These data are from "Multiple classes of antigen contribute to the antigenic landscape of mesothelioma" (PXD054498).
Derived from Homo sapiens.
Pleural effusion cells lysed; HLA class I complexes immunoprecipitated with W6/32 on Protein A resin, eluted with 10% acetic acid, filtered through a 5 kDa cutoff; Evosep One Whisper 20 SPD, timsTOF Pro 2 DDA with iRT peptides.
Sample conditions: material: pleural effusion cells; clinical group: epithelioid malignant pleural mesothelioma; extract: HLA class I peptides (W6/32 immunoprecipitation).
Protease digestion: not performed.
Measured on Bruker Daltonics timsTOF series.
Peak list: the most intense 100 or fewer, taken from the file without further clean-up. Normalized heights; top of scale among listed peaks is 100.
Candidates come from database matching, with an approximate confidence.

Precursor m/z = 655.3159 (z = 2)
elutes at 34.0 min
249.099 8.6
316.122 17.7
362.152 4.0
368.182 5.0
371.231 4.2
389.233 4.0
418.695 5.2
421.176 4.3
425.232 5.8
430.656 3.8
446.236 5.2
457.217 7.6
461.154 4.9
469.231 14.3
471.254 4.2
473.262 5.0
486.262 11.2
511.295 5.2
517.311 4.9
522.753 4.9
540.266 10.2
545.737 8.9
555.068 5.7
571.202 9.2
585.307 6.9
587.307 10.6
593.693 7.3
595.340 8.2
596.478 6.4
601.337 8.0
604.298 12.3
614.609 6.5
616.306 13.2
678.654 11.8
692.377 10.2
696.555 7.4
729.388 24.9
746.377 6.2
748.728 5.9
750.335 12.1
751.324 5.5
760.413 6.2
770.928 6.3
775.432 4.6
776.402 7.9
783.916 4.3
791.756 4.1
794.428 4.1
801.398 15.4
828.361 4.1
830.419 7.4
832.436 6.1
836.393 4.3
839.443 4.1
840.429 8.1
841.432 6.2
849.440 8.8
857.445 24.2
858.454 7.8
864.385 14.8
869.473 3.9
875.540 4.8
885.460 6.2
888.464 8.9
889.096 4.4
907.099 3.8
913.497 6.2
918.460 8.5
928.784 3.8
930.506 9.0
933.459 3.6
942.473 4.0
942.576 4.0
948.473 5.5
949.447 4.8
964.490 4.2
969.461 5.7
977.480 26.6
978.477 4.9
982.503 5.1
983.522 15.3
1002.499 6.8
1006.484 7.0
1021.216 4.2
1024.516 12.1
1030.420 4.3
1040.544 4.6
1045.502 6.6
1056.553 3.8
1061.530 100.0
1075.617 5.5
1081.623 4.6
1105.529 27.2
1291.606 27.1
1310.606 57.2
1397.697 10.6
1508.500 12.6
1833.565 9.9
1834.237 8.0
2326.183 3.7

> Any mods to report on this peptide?
Yes, the peptide is modified: oxidation on M1.

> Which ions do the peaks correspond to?
y8: 1061.530
b9: 1105.529
b8: 977.480
int. PDQKFI: 729.388
y2-NH3: 316.122
b7: 864.385
int. PDQK: 469.231
int. PDQKF: 616.306
b5-H2O: 571.202
y6: 849.440
b2: 249.099
y6-NH3: 832.436
y6(2+): 425.232
y3: 446.236
b8 13C: 978.477
int. QKFI: 517.311
b4: 461.154
y8-NH3(2+): 522.753
a7: 836.393
y7: 964.490

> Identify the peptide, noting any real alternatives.
M[Oxidation]TPDQKFIQW
Match confidence: 99%

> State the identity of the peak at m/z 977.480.
Peak m/z 977.480 -> b8: the first 8 residues (MTPDQKFI), charge 1+.

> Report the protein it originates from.
Ral guanine nucleotide dissociation stimulator-like 1 (RGL1, Q9NZL6), residues 470 to 479.

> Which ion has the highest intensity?
The identity of the m/z 1061.530 peak is y8: the last 8 residues (PDQKFIQW), charge 1+.